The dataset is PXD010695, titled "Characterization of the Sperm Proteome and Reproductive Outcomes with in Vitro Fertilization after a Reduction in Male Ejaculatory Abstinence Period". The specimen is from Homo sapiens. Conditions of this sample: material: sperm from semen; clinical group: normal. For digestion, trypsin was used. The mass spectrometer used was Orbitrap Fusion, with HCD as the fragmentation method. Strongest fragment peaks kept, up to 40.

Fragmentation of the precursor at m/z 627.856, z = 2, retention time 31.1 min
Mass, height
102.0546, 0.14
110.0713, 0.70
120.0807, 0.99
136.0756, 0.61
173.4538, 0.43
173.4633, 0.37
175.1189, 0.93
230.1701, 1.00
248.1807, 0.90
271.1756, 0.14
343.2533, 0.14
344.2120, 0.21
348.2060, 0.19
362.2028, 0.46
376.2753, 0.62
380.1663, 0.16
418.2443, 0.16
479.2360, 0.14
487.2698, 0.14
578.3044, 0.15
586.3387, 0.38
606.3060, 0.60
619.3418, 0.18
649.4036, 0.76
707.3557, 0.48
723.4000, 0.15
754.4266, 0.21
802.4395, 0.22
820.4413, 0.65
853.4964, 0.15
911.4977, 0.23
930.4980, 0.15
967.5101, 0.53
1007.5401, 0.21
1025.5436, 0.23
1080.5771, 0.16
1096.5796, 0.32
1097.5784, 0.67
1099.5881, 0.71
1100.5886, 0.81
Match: (+229.16)-NFDTIFLR
How sure: 0.99
Chemical formula: C56[13C]4H92N13[15N]O15
Bonds covered: 6 of 7
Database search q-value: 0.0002
Taxon: Homo sapiens
Precursor neutral mass: 1253.697 Da
Peak annotations:
m/z 120.08: imm(F)
m/z 175.12: y1
m/z 230.17: intact tag
m/z 271.18: y2-NH3
m/z 344.21: b1
m/z 418.24: y3-NH3
m/z 606.31: b3
m/z 619.34: prec-NH3^2+
m/z 649.40: y5
m/z 707.36: b4
m/z 802.44: b5-H2O
m/z 820.44: b5
m/z 911.50: y7
m/z 967.51: b6